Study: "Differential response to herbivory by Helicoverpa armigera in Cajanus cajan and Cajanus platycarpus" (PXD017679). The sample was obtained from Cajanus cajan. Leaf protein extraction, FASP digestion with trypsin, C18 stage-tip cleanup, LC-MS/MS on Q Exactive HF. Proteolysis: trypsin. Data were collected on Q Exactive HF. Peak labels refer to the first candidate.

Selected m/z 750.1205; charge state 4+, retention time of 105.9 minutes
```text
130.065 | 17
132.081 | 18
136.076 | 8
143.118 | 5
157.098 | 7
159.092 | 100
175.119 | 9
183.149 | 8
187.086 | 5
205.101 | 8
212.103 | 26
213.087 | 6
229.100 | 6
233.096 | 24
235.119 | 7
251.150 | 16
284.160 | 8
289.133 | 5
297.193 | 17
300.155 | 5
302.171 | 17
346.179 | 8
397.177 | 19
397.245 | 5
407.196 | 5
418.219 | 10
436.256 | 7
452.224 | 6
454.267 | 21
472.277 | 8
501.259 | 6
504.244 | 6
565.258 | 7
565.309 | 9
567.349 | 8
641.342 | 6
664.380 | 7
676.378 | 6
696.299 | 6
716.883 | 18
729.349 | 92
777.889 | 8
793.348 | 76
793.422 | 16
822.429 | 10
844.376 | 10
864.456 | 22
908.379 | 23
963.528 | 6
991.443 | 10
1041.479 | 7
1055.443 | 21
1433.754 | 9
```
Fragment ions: y1 at 175.119, y3 at 418.219, y4 at 565.258, y5 at 696.299, y6 at 793.348, y6 2+ at 397.177, y7 at 908.379, y8 at 1055.443, b6 at 676.378, b13 2+ at 716.883, b16 2+ at 822.429, y4-CH4SO at 501.259, y6-CH4SO at 729.349, y7-CH4SO at 844.376, y17-H2O 2+ at 991.443, a2 at 183.149, int. VG at 157.098, int. NP at 212.103, int. PD at 213.087, int. PM at 229.100, int. PH at 235.119, int. HL at 251.150, immonium Y at 136.076, immonium W at 159.092
Hits:
1. LPHLTNPKPDVGYPGGLWFDPMM(+15.99)WGR - likely
2. LPHLTNPKPDVGYPGGLWFDPM(+15.99)MWGR - long shot
Species: Cajanus cajan; Measured neutral mass: 2996.453 Da